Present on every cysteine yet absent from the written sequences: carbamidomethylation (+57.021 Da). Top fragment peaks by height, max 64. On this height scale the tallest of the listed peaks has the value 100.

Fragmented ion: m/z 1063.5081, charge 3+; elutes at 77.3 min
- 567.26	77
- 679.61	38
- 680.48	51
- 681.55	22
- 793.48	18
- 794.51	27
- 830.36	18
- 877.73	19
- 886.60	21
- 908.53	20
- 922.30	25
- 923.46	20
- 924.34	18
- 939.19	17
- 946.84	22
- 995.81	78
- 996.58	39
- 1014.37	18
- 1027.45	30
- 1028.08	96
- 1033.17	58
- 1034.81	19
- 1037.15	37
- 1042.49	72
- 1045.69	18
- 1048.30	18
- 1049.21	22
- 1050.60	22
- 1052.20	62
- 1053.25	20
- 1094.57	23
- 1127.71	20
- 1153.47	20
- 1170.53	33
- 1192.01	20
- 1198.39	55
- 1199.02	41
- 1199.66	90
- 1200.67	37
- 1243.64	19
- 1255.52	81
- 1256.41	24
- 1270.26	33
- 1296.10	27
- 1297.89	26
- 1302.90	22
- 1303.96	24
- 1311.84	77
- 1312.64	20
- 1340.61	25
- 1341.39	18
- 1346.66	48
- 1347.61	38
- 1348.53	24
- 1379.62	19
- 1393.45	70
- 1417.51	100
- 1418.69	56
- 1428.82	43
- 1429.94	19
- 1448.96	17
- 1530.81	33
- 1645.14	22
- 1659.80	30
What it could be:
  KPVIAAVN(deam)GYALGGGCELAM(ox)MCDIIYAGEK	75%
  KPVIAAVN(deam)GYALGGGCELAMM(ox)CDIIYAGEK	10%
Source protein: Enoyl-CoA hydratase, mitochondrial (Echs1, Q8BH95); Protein positions: 128-157; Taxon: Mus musculus; Precursor neutral mass: 3187.502 Da
Peaks accounted for for the leading candidate:
- 567.26	77 y5
- 679.61	38 b7
- 680.48	51 y6
- 681.55	22 y6 isotope
- 793.48	18 y7
- 794.51	27 b8
- 830.36	18 b17(2+) or y14(2+)
- 877.73	19 b18-H2O(2+)
- 886.60	21 b18(2+)
- 908.53	20 y8
- 922.30	25 b19(2+)
- 923.46	20 none
- 924.34	18 none
- 939.19	17 y16(2+)
- 946.84	22 none
- 995.81	78 b20(2+) or y18(2+)
- 996.58	39 none
- 1014.37	18 none
- 1027.45	30 none
- 1028.08	96 none
- 1033.17	58 none
- 1034.81	19 none
- 1037.15	37 none
- 1042.49	72 none
- 1045.69	18 none
- 1048.30	18 none
- 1049.21	22 none
- 1050.60	22 y9-H2O
- 1052.20	62 b21-H2O(2+) or y19(2+)
- 1053.25	20 none
- 1094.57	23 none
- 1127.71	20 none
- 1153.47	20 none
- 1170.53	33 none
- 1192.01	20 none
- 1198.39	55 y22(2+)
- 1199.02	41 b23(2+)
- 1199.66	90 y10
- 1200.67	37 y10 isotope
- 1243.64	19 none
- 1255.52	81 b24(2+) or y23(2+)
- 1256.41	24 none
- 1270.26	33 none
- 1296.10	27 none
- 1297.89	26 none
- 1302.90	22 b25-H2O(2+)
- 1303.96	24 none
- 1311.84	77 b25(2+)
- 1312.64	20 none
- 1340.61	25 y25(2+)
- 1341.39	18 none
- 1346.66	48 y11
- 1347.61	38 y11 isotope
- 1348.53	24 none
- 1379.62	19 none
- 1393.45	70 b26(2+)
- 1417.51	100 y12
- 1418.69	56 y12 isotope
- 1428.82	43 b27(2+)
- 1429.94	19 none
- 1448.96	17 none
- 1530.81	33 y13
- 1645.14	22 none
- 1659.80	30 y14

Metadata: Origin (species): Mus musculus. Sample conditions: run type: fraction series; material: brain; extract: whole proteome, in-gel tryptic digest; fraction: 10. Proteolysis was carried out with trypsin. MS instrument: LTQ Orbitrap | fragmentation: CID. Fragment tolerance: 0.5 m/z.